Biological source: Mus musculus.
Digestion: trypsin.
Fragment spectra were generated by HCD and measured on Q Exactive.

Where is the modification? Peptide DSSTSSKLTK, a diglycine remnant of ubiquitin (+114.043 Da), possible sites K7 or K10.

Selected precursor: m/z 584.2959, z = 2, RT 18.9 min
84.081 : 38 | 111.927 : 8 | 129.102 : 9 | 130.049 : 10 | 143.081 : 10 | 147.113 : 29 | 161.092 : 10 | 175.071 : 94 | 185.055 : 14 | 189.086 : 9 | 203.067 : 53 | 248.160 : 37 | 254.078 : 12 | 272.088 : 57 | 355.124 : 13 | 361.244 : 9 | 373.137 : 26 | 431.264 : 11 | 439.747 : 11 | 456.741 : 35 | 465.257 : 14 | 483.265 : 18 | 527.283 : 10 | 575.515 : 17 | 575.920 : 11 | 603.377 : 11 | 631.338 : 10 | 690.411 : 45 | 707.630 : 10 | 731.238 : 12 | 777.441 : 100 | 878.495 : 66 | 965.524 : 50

The observation of y1 at 147.113, y2 at 248.160 and y3 at 361.244 is consistent with K7 and inconsistent with K10. It is on K7, making the peptide DSSTSSK(gg)LTK.

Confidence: 99%
Ions assigned:
- K-NH3 immonium, 84.081
- y1-H2O, 129.102
- y1, 147.113
- internal ST-CO, 161.092
- a2, 175.071
- b2-H2O, 185.055
- internal ST, 189.086
- b2, 203.067
- y2, 248.160
- b3-H2O, 272.088
- y3, 361.244
- b4-H2O, 373.137
- y7^2, 439.747
- y8^2, 483.265
- y4, 603.377
- y5, 690.411
- y6, 777.441
- y7, 878.495
- y8, 965.524